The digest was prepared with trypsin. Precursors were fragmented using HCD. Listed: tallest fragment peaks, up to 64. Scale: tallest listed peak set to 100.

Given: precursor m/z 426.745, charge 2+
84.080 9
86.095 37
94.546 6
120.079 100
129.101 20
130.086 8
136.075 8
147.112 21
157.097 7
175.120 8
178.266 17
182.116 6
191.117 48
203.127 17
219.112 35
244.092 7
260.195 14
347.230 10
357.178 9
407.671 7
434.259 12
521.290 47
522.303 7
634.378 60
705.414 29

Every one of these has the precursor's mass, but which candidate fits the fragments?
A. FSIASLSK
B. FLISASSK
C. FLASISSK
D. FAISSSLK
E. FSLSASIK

Selected: D, FAISSSLK. The counts of b and y ions that match are 4 for A, 2 for B, 4 for C, 8 for D and 4 for E.

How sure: 0.99
Fragment assignments: y1 +K 147.112; y2 +L 260.195; y3 +S 347.230; y4 +S 434.259; y5 +S 521.290; y6 +I 634.378; y7 +A 705.414; b2 +FA 219.112; y1-H2O 129.101; y1-NH3 130.086; a2 191.117; imm K-NH3 84.080; imm L/I 86.095; imm F 120.079